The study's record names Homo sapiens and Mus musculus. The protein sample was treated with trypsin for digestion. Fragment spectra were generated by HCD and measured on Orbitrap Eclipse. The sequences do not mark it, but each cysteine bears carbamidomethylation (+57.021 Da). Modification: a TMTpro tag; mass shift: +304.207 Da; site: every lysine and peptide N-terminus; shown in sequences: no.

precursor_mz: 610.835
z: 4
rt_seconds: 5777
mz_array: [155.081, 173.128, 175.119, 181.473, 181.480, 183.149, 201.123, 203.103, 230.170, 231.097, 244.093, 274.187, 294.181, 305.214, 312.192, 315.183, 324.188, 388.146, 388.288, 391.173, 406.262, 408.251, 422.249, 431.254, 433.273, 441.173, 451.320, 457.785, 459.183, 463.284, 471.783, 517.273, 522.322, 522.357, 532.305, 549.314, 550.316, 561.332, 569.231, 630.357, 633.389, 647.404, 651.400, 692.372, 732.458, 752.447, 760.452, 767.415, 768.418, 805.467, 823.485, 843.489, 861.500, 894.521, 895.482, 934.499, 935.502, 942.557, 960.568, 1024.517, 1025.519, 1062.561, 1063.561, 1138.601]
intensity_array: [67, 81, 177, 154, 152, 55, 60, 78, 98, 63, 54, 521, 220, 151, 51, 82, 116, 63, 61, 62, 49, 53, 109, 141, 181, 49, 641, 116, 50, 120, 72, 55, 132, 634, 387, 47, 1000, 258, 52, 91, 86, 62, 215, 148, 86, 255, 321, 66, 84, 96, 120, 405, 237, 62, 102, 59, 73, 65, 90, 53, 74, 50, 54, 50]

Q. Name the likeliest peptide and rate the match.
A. TGSPLTVATGNDQAATEAK (prob. 0.99)

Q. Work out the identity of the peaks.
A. internal TV-CO 173.128; internal TV 201.123; internal TE-CO 203.103; internal TE 231.097; internal DQ 244.093; internal PLT-H2O 294.181; whole tag 305.214; internal PLT 312.192; internal TGND 388.146; b1 406.262; y1 451.320; b2 463.284; a3 522.322; y2 522.357; b3-H2O 532.305; b3 550.316; y3-H2O 633.389; y3 651.400; a5 732.458; y4 752.447; b5 760.452; y5-H2O 805.467; y5 823.485; b6-H2O 843.489; b6 861.500; y6 894.521; b7-H2O 942.557; b7 960.568
Looks chimeric with: QQMLEQHLQDVR (3+), giving y1 175.119; y2 274.187; y4 517.273; b2 561.332; y5 630.357; b3 692.372; y6 767.415; b5 934.499; y8 1024.517; b6 1062.561